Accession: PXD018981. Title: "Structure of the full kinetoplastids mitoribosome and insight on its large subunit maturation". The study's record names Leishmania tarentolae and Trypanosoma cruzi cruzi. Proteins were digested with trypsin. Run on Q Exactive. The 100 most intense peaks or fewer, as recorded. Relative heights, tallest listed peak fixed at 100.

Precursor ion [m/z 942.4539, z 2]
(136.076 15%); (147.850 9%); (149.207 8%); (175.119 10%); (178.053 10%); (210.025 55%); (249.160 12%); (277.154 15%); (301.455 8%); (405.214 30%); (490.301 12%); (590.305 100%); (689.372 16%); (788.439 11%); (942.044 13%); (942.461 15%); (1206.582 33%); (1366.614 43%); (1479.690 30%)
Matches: {"YLQLC[Carbamidomethyl]SDTDVVPGNFR": "99%"}
Modifications: carbamidomethylation on C5
Molecular formula: C82H126N22O27S
Error: +2.6 ppm
Share of listed intensity explained: 71%
Bonds covered: 8 of 15
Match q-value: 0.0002
Measured neutral mass: 1882.893 Da
Residues whose order the peaks leave open: Y1-L2, S6-D9, P12-F15
Peak assignments: 136.076 is imm. Y, 175.119 is y1, 249.160 is a2, 277.154 is b2, 405.214 is b3, 590.305 is y5, 689.372 is y6, 788.439 is y7, 1206.582 is y11, 1366.614 is y12, 1479.690 is y13